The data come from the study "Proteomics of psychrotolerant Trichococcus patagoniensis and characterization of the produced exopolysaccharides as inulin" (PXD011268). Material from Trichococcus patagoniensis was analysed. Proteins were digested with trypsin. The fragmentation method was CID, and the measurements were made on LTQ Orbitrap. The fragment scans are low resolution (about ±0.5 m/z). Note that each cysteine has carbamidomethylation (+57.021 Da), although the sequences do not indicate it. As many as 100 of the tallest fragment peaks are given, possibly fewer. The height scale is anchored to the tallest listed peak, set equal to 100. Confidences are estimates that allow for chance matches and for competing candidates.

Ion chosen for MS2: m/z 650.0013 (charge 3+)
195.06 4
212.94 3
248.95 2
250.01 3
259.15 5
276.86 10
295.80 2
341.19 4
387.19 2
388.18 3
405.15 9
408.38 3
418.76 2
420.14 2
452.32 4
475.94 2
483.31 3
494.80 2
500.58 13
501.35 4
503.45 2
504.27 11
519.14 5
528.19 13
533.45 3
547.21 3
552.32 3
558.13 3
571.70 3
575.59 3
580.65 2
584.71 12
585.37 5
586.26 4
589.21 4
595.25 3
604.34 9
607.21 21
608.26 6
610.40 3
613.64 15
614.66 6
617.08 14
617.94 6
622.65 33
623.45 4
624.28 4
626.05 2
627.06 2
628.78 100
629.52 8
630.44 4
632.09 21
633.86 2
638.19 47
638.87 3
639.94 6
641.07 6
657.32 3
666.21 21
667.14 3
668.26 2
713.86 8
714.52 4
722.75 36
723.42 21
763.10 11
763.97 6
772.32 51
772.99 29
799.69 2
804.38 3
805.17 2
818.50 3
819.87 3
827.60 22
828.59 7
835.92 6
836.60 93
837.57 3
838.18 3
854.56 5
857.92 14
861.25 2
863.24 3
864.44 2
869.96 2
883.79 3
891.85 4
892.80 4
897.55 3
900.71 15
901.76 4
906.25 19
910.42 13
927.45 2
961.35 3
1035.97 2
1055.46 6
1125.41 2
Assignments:
b2 276.86
b3 405.15
b4 504.27
y9++ 528.19
y10++ 584.71
b5 617.08
b5 13C 617.94
y11++ 666.21
y12-H2O++ 713.86
y12++ 722.75
b6-NH3 or y13-H2O++ 763.10
y13++ 772.32
y14-H2O++ 827.60
y14++ 836.60
b14++ 857.92
y15++ 900.71
y9 1055.46
Rank 1: M[+15.9949]EQVLYLGSYTKRESK
Confidence: secure
Chemical formula: C85H138N22O28S
Calculated monoisotopic mass: 1946.9772 Da
Source protein: 6-phosphogluconolactonase (C8U37_105129, A0A2T5IN36)
Species: Trichococcus patagoniensis
Residues whose order the peaks leave open: G8-E14, S15-K16